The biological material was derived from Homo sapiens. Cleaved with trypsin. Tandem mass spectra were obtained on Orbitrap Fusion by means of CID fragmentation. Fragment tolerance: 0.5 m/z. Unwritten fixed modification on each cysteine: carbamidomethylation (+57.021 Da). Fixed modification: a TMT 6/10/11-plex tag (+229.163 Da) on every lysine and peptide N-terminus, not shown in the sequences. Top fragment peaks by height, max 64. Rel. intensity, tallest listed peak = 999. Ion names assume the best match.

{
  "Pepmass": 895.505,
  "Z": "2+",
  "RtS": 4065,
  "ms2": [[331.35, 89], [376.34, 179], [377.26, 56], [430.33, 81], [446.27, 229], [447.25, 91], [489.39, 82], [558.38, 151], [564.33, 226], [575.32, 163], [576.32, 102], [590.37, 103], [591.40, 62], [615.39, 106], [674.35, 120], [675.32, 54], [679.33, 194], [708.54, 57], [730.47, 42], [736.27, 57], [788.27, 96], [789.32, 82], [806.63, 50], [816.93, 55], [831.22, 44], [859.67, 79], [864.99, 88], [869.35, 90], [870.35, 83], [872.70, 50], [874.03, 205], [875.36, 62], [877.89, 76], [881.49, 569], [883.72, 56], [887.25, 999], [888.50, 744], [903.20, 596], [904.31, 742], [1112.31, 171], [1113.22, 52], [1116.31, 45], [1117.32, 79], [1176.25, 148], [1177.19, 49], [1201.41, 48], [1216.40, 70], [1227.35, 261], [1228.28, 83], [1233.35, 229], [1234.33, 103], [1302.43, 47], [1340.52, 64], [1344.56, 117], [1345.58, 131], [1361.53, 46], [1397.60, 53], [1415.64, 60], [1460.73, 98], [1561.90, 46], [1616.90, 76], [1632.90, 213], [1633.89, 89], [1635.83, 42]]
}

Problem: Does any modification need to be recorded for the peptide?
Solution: No reportable modification.

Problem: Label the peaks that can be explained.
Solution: 376.34 -> y1 +K; 489.39 -> y2 +I; 590.37 -> y3 +T; 1344.56 -> y10; 730.47 -> y11++ +D; 331.35 -> b1 +T; 446.27 -> b2 +D; 575.32 -> b3 +E; 674.35 -> b4 +V; 788.27 -> b5 +N; 903.20 -> b6 +D; 1397.60 -> b11-NH3; 875.36 -> a6; 377.26 -> y1 isotope; 447.25 -> b2 isotope; 675.32 -> b4 isotope

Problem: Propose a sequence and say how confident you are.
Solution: TDEVNDPSLTIK
Estimated probability: 0.99
Lower-ranked matches: none close